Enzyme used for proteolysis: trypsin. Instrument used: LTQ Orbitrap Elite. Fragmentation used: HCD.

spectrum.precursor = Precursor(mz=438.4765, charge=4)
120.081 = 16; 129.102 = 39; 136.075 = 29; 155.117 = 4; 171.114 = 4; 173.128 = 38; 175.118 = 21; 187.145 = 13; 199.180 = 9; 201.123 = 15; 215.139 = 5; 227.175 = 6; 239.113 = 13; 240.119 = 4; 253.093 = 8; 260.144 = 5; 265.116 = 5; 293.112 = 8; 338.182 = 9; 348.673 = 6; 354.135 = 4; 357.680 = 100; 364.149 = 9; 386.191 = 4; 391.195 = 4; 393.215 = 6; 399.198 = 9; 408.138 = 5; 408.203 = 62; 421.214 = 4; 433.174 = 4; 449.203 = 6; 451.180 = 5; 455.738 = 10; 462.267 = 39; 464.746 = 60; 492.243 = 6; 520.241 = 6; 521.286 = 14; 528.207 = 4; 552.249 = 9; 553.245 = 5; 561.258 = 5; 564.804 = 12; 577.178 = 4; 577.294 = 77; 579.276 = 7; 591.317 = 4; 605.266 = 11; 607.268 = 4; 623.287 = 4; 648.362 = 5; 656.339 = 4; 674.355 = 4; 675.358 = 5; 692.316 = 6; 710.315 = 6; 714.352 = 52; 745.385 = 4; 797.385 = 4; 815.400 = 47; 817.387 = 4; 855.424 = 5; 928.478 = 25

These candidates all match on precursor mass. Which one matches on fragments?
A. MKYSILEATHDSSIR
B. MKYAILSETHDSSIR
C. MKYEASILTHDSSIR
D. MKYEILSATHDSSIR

C

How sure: 0.99
Ion assignments: 175.118 y_1, 462.267 y_4, 577.294 y_5, 714.352 y_6, 357.680 y_6^2, 815.400 y_7, 408.203 y_7^2, 928.478 y_8, 464.746 y_8^2, 521.286 y_9^2, 564.804 y_10^2, 260.144 b_2, 552.249 b_4, 623.287 b_5, 710.315 b_6, 348.673 y_6-H2O^2, 797.385 y_7-H2O, 399.198 y_7-H2O^2, 455.738 y_8-H2O^2, 591.317 y_11-H2O^2, 173.128 int(SI-CO), 187.145 int(LT-CO), 199.180 int(IL-CO), 201.123 int(SI), 215.139 int(LT), 227.175 int(IL), 239.113 int(TH), 253.093 int(HD), 265.116 int(YE-CO), 293.112 int(YE), 364.149 int(YEA), 451.180 int(YEAS), 492.243 int(KYEA), 136.075 imm(Y)